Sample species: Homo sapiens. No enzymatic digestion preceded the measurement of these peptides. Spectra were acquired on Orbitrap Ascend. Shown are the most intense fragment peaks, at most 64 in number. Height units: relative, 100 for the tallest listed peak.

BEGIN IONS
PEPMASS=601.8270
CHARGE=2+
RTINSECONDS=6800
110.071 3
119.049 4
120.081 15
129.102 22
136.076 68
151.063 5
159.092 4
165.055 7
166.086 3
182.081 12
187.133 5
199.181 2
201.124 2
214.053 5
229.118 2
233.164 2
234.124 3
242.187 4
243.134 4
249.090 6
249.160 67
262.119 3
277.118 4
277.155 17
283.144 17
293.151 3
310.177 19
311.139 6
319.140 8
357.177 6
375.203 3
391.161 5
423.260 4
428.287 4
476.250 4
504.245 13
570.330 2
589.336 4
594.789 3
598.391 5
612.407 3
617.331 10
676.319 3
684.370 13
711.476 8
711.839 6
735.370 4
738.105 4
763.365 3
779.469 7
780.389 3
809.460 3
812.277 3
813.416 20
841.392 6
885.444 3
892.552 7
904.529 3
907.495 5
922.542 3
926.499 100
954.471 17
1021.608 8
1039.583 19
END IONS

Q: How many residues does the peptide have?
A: Number of residues: 9.

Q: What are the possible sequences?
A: YLLENFIKY
Conf.: very strong, 99%
Not ruled out: -

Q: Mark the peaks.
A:
120.081	imm. F
136.076	imm. Y
182.081	y1
234.124	internal NF-CO
242.187	internal IK
243.134	internal LE
249.160	a2
262.119	internal NF
277.155	b2
293.151	y2-NH3
310.177	y2
357.177	internal LEN
375.203	internal NFI
391.161	internal ENF
423.260	y3
504.245	internal LENF
570.330	y4
684.370	y5
763.365	b6-NH3
780.389	b6
813.416	y6
926.499	y7
1039.583	y8
Probable second peptide in the scan: YFLGIKSLVY (2+, m/z 601.85): b2 311.139, y7 779.469, b7 809.460, y8 892.552, b8 922.542, b9 1021.608